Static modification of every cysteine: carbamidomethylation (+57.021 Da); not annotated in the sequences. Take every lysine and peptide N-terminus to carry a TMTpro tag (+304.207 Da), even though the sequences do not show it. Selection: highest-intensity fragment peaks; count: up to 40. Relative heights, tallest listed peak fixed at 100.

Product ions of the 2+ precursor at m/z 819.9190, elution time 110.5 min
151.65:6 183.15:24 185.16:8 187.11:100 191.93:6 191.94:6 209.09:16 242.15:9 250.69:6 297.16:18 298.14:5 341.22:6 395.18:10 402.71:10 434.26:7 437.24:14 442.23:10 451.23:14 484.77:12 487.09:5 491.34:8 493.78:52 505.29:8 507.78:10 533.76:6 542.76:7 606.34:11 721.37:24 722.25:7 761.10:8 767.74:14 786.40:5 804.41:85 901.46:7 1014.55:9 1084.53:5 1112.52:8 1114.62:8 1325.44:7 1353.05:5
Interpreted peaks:
- y2, 187.11
- int IQ, 242.15
- y3-18, 297.16
- y3-17, 298.14
- int VIQ, 341.22
- b1, 434.26
- b2, 505.29
- b3, 606.34
- b4, 721.37
- b5-98, 804.41
- b6-98, 901.46
- b7-98, 1014.55
- a7, 1084.53
- b7, 1112.52
Sequence: EATDT[+79.9663]PIVIQPA
Estimated probability: 99%
Mods: phosphorylation on T5; Calculated mass: 1637.8238 Da; Intensity explained: 52%; Protein: DnaJ homolog subfamily C member 5 (Dnajc5, P60904); Protein positions: 165-176; Taxon: Mus musculus; Specificity: one end was not made by the enzyme; Residues the ladder does not order: T5-I7, V8-Q10, P11-A12

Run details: In terms of species, the sample is from Mus musculus. The study characterises knock-in mice carrying a human autism-linked Dyrk1a frameshift mutation (I48K) and tests whether early chronic lithium treatment rescues their phenotypes. Whole-brain phospho-proteomes were compared between wild-type and mutant mice, vehicle- or lithium-treated, at postnatal day 21. Only two fraction runs are deposited, so each run likely holds several conditions. Sample conditions: material: whole brain; time: postnatal day 21; extract: phosphopeptide immunoaffinity enrichment. The proteins underwent trypsin digestion. Peptides were fragmented with HCD and the spectra were recorded on Orbitrap Fusion.